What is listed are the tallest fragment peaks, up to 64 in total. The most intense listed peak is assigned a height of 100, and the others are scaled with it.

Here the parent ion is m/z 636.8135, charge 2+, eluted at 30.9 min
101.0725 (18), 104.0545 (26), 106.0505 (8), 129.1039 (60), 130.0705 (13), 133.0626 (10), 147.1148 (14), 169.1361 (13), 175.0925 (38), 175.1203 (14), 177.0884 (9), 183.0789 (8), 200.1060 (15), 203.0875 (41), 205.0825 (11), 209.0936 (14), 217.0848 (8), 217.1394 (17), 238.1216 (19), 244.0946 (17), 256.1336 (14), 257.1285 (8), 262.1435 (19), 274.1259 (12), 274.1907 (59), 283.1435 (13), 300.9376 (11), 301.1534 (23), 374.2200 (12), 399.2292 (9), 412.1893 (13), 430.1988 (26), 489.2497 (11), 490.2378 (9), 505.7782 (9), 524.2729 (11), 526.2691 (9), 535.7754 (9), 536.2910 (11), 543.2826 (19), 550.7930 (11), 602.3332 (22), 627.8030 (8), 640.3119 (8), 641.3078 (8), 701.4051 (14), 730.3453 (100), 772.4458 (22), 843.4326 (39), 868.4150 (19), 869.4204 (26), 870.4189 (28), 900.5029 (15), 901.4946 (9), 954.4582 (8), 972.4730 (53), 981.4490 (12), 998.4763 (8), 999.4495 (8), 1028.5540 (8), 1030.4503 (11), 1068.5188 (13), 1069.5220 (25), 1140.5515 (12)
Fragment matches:
175.12,y1
274.19,y2
730.35,y6
843.43,y7
972.47,y8
550.79,y9(2+)
301.15,b2
430.20,b3
543.28,b4
999.45,b8
954.46,y8-18
283.14,b2-18
412.19,b3-18
627.80,p-18(2+)
Candidate sequences:
* [Carbamidomethyl]-DKELPEDDVR 0.50
* D[Carbamidomethyl]KELPEDDVR 0.25
* DK[Carbamidomethyl]ELPEDDVR 0.10
These differ only in where the modification sits.
Neutral mass: 1271.612 Da

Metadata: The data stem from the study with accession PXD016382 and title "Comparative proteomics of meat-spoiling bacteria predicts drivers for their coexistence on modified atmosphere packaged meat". Sample conditions: material: bacterial cells; medium: meat simulation medium; time: exponential growth phase. Enzyme: trypsin. Note that the data were acquired on Q Exactive HF-X with HCD fragmentation.